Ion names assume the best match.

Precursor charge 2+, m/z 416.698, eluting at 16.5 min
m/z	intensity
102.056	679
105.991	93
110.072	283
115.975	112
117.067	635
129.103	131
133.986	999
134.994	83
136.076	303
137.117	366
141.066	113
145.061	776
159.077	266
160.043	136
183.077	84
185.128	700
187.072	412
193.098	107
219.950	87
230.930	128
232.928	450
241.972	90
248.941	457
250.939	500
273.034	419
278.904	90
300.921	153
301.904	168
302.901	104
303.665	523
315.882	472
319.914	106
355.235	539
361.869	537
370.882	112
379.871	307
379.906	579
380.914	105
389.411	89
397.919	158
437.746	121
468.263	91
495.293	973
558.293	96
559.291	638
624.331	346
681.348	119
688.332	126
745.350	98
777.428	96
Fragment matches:
y1 185.128
y3 355.235
y5 559.291
y6 688.332
y7 745.350
b2 145.061
y5-CH4SO 495.293
y6-CH4SO 624.331
a2 117.067
Imm-E 102.056
Match: SGEGM[Oxidation]GIR[Label:13C(6)15N(4)]
Confidence: 99%
PTMs: oxidation on M5 and a heavy SILAC label on R8
Formula: C25[13C]6H55N7[15N]4O13S
Calculated mass: 831.3784 Da
Intensity explained: 36%
Bonds covered: 5 of 7

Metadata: The study looks for host proteins near annexin A3 (ANXA3) in hepatitis C virus-infected hepatoma cells, using BioID2 proximity labeling with SILAC quantification. ANXA3-BioID2 or BioID2-only cells, HCV-infected or uninfected, were biotin-labeled. SILAC-labeled Huh7.5 cells, biotin labeling, streptavidin pull-down of mixed light/heavy lysates, SDS-PAGE and in-gel trypsin digestion; nanoAcquity C18 60 min gradient, Q Exactive DDA top15 HCD. Recorded for this sample: organism: Homo sapiens; hepatitis C virus; strain: Huh7.5; material: cell lysate streptavidin pull-down; extract: biotinylated proteins, streptavidin enrichment, in-gel trypsin digest. Digestion protease: trypsin. For these measurements the instrument was Q Exactive and fragmentation was done by HCD.